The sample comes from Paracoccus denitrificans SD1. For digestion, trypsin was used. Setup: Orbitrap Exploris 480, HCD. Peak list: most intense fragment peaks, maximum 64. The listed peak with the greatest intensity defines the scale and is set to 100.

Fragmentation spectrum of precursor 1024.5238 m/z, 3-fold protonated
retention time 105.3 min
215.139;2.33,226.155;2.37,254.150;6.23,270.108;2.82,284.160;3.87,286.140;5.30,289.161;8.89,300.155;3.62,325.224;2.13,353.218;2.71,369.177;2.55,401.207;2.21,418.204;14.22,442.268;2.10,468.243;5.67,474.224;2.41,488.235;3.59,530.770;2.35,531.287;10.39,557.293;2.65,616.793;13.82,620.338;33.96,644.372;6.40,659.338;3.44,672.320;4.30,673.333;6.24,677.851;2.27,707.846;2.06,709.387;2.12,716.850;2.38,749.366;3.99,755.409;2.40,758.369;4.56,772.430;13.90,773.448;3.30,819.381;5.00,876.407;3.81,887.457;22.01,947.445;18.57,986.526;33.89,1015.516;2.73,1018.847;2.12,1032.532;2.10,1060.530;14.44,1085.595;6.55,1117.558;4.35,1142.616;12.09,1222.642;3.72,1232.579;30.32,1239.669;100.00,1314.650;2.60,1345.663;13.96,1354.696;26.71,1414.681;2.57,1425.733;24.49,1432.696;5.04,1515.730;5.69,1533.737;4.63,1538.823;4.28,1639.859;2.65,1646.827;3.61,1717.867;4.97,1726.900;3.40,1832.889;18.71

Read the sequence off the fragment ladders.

A neutral mass of 3070.550 Da follows from the precursor at m/z 1024.5238 with charge 3+.

y series (read from the C-terminus; start 19.018, water plus a proton):
y2 289.161: +270.143 = a mass that would fit N + R
y3 418.204: +129.043 = E
y4 531.287: +113.083 = L/I
y5 644.372: +113.085 = L/I
y6 772.430: +128.058 = Q
y7 887.457: +115.027 = D
y8 986.526: +99.069 = V
y9 1085.595: +99.069 = V
y10 1142.616: +57.021 = G
y11 1239.669: +97.053 = P
y12 1354.696: +115.027 = D
y13 1425.733: +71.037 = A
y14 1538.823: +113.090 = L/I
y15 1639.859: +101.036 = T
y16 1726.900: +87.041 = S
Between the last y ion and the whole peptide (MH+): 1344.66 = residues not identified by this step

From a start of one proton (1.007), the b ions read from the N-terminal end:
b ion 442.268: +441.261 = residues not identified by this step
b ion 557.293: +115.025 = D
b ion 672.320: +115.027 = D
b ion 819.381: +147.061 = F
b ion 876.407: +57.026 = G
b ion 947.445: +71.038 = A
b ion 1060.530: +113.085 = L/I
b ion 1117.558: +57.028 = G
b ion 1232.579: +115.021 = D
b ion 1345.663: +113.084 = L/I
b ion 1432.696: +87.033 = S
b ion 1533.737: +101.041 = T
b ion 1646.827: +113.090 = L/I
b ion 1717.867: +71.040 = A
b ion 1832.889: +115.022 = D

Sequence with mass gaps: [441.261]DDFGALGDLSTLADPGVVDQLLE[270.143]. Read L as L or I.

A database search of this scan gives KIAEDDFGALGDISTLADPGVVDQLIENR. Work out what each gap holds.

441.261 Da is KIAE, whose residues add up to 441.259.
270.143 Da is NR, whose residues add up to 270.144.
Total: 3070.546 Da calculated, 3070.550 Da from the precursor.

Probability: 99%
Ion assignments: internal TL = 215.139 | internal PGV = 254.150 | internal DPG = 270.108 | internal LGD = 286.140 | y2+ = 289.161 | internal LAD = 300.155 | internal PGVV = 353.218 | internal DPGV = 369.177 | y3+ = 418.204 | b4+ = 442.268 | internal PGVVD = 468.243 | b9++ = 474.224 | b10++ = 530.770 | y4+ = 531.287 | b5+ = 557.293 | b12++ = 616.793 | y11++ = 620.338 | y5+ = 644.372 | b6+ = 672.320 | b13++ = 673.333 | y12++ = 677.851 | b14-H2O++ = 707.846 | b14++ = 716.850 | y6-NH3+ = 755.409 | b15-H2O++ = 758.369 | y6+ = 772.430 | b7+ = 819.381 | b8+ = 876.407 | y7+ = 887.457 | b9+ = 947.445 | y8+ = 986.526 | precursor-NH3+++ = 1018.847 | a10+ = 1032.532 | b10+ = 1060.530 | y9+ = 1085.595 | b11+ = 1117.558 | y10+ = 1142.616 | y11-NH3+ = 1222.642 | b12+ = 1232.579 | y11+ = 1239.669 | b13+ = 1345.663 | y12+ = 1354.696 | b14-H2O+ = 1414.681 | y13+ = 1425.733 | b14+ = 1432.696 | b15-H2O+ = 1515.730 | b15+ = 1533.737 | y14+ = 1538.823 | y15+ = 1639.859 | b16+ = 1646.827 | b17+ = 1717.867 | y16+ = 1726.900 | b18+ = 1832.889